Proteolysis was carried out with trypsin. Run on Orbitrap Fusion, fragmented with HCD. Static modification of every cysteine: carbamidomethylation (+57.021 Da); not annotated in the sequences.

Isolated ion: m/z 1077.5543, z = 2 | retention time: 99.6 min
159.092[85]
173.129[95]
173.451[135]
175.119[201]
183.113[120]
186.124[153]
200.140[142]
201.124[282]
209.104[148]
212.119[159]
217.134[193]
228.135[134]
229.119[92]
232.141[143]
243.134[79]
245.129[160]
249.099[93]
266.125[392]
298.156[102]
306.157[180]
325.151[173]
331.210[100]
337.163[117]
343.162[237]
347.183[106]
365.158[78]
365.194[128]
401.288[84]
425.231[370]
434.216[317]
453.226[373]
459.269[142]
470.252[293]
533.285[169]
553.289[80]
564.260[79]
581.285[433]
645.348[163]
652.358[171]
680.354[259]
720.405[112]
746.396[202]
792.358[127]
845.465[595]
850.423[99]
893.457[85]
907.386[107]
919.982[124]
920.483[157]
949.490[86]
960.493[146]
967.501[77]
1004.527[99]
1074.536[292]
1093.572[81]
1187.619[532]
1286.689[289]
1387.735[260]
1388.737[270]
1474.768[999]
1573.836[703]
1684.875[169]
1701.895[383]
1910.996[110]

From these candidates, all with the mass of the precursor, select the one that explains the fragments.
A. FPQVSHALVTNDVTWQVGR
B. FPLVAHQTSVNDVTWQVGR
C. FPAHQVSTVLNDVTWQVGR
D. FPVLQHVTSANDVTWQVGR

Candidate C. Matched b and y ion counts: 11 for A, 10 for B, 21 for C and 10 for D.

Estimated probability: 0.99
Ion assignments: 159.092 [Imm-W]; 173.129 [TV-CO internal]; 175.119 [y1]; 183.113 [TV-H2O internal]; 200.140 [QV-CO internal]; 201.124 [TV internal]; 209.104 [AH internal]; 217.134 [a2]; 228.135 [QV internal]; 232.141 [y2]; 245.129 [b2]; 266.125 [HQ internal]; 298.156 [b3-H2O]; 306.157 [PAH internal]; 331.210 [y3]; 337.163 [AHQ internal]; 343.162 [LND internal]; 365.194 [HQV internal]; 425.231 [a4]; 434.216 [PAHQ internal]; 453.226 [b4]; 459.269 [y4]; 533.285 [PAHQV internal]; 553.289 [a5]; 564.260 [b5-NH3]; 581.285 [b5]; 645.348 [y5]; 652.358 [a6]; 680.354 [b6]; 746.396 [y6]; 845.465 [y7]; 850.423 [b8-H2O]; 919.982 [y16(2+)]; 920.483 [y16(2+)+i]; 949.490 [b9-H2O]; 960.493 [y8]; 967.501 [b9]; 1074.536 [y9]; 1187.619 [y10]; 1286.689 [y11]; 1387.735 [y12]; 1388.737 [y12+i]; 1474.768 [y13]; 1573.836 [y14]; 1684.875 [y15-NH3]; 1701.895 [y15]